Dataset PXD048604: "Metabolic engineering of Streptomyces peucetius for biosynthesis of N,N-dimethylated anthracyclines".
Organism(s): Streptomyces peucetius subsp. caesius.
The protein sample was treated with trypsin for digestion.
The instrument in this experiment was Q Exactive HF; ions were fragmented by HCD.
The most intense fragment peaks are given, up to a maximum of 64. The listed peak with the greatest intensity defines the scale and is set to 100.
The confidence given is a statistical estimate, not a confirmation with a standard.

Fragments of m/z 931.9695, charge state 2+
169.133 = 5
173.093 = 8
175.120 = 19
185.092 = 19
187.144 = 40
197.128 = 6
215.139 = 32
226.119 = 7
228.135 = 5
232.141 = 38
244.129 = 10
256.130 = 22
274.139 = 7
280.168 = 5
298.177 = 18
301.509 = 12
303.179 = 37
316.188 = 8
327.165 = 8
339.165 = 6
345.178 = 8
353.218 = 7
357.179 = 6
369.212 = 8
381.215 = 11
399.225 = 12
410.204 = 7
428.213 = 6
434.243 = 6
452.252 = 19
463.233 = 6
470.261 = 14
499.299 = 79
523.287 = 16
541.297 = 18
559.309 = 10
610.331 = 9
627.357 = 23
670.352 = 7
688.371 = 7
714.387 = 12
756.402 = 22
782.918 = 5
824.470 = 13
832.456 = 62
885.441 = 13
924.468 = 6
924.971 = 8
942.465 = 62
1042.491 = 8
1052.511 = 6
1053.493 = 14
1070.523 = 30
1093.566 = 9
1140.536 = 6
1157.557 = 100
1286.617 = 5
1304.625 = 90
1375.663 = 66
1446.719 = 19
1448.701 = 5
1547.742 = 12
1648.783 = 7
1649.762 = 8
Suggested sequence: TLTTAAFSQGEEQPVAGR
Confidence: near certain
Alternative assignments: none close
Modified residues: none
Monoisotopic mass: 1861.9170 Da
Precursor mass error: +4.0 ppm
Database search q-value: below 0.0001
Order not shown by the fragments: T1-L2, T4-A5, P14-V15
Labelled peaks:
169.133 = 5 "?"
173.093 = 8 "internal-TA"
175.120 = 19 "y1+"
185.092 = 19 "?"
187.144 = 40 "a2+"
197.128 = 6 "b2-H2O+"
215.139 = 32 "b2+"
226.119 = 7 "internal-QP"
228.135 = 5 "internal-VAG"
232.141 = 38 "y2+"
244.129 = 10 "internal-TAA"
256.130 = 22 "internal-TTA-H2O"
274.139 = 7 "internal-TTA"
280.168 = 5 "?"
298.177 = 18 "b3-H2O+"
301.509 = 12 "?"
303.179 = 37 "y3+"
316.188 = 8 "b3+"
327.165 = 8 "?"
339.165 = 6 "?"
345.178 = 8 "internal-TTAA"
353.218 = 7 "?"
357.179 = 6 "?"
369.212 = 8 "?"
381.215 = 11 "?"
399.225 = 12 "b4-H2O+"
410.204 = 7 "?"
428.213 = 6 "?"
434.243 = 6 "?"
452.252 = 19 "?"
463.233 = 6 "?"
470.261 = 14 "b5-H2O+"
499.299 = 79 "y5+"
523.287 = 16 "?"
541.297 = 18 "b6-H2O+"
559.309 = 10 "b6+"
610.331 = 9 "y6-NH3+"
627.357 = 23 "y6+"
670.352 = 7 "?"
688.371 = 7 "b7-H2O+"
714.387 = 12 "?"
756.402 = 22 "y7+"
782.918 = 5 "?"
824.470 = 13 "?"
832.456 = 62 "?"
885.441 = 13 "y8+"
924.468 = 6 "?"
924.971 = 8 "?"
942.465 = 62 "y9+"
1042.491 = 8 "?"
1052.511 = 6 "y10-H2O+"
1053.493 = 14 "y10-NH3+"
1070.523 = 30 "y10+"
1093.566 = 9 "?"
1140.536 = 6 "y11-NH3+"
1157.557 = 100 "y11+"
1286.617 = 5 "y12-H2O+"
1304.625 = 90 "y12+"
1375.663 = 66 "y13+"
1446.719 = 19 "?"
1448.701 = 5 "?"
1547.742 = 12 "y15+"
1648.783 = 7 "y16+"
1649.762 = 8 "?"